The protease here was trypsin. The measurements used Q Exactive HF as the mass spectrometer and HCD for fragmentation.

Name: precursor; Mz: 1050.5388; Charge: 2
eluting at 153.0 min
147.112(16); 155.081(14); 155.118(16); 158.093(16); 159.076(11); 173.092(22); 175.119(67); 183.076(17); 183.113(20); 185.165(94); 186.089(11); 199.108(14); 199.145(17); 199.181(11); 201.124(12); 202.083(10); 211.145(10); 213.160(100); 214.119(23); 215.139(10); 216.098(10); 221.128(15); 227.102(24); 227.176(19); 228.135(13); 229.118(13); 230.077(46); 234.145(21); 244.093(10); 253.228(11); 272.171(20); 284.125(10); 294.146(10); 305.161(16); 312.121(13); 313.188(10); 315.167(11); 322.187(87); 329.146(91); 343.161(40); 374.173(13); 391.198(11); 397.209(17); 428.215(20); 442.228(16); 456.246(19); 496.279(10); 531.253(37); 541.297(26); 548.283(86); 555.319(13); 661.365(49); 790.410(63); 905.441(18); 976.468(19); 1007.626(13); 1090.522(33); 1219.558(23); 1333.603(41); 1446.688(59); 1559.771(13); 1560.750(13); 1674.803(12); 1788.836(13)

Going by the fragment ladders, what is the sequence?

The precursor appears at m/z 1050.5388 with charge 2+; its neutral mass is 2099.063 Da.

y-ion series, C-terminus onward, starting at 19.018 (water plus a proton):
y1 175.119: +156.101 = R
y2 322.187: +147.068 = F
y4 548.283: +226.096 = possibly E + P
y5 661.365: +113.082 = L/I
y6 790.410: +129.045 = E
y7 905.441: +115.031 = D
y8 976.468: +71.027 = A
y9 1090.522: +114.054 = N
y10 1219.558: +129.036 = E
y11 1333.603: +114.045 = N
y12 1446.688: +113.085 = L/I
y13 1559.771: +113.083 = L/I
y14 1674.803: +115.032 = D
y15 1788.836: +114.033 = N
Final y -> MH+: 311.23 = a stretch that the mass alone does not identify

b ions read from the N-terminal end; the starting point is a proton (1.007):
b2 213.160: +212.153 = possibly L/I + V
b 541.297: +328.137 = a stretch that the mass alone does not identify

Between the cleavages of b 213.160 and y 1788.836, by the precursor mass: 99.08 = V

The steps fix <212.153>VNDLLNENADEL<226.096>FR, where a mass stands for residues that they leave open. Each L may be isoleucine.

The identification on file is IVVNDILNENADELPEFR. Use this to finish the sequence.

212.153 = IV (calculated 212.152)
226.096 = PE (calculated 226.095)
Peptide mass: 2099.053 Da (calculated).

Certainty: very high
Matched peaks:
158.093: y1-NH3
175.119: y1
185.165: a2
186.089: int(NA)
199.108: int(PE-CO)
199.145: int(VV)
199.181: int(IL-CO)
201.124: int(DI-CO)
202.083: int(ND-CO)
211.145: int(LP)
213.160: b2
214.119: int(VN)
216.098: int(NE-CO)
227.102: int(PE)
227.176: int(IL)
228.135: int(LN)
229.118: int(DI)
230.077: int(ND)
244.093: int(NE)
305.161: y2-NH3
313.188: int(VVN)
322.187: y2
329.146: int(VND)
343.161: int(NDI)
374.173: int(PEF)
428.215: int(VVND)
442.228: int(VNDI)
456.246: int(NDIL)
531.253: y4-NH3
541.297: b5
548.283: y4
661.365: y5
790.410: y6
905.441: y7
976.468: y8
1090.522: y9
1219.558: y10
1333.603: y11
1446.688: y12
1559.771: y13
1674.803: y14
1788.836: y15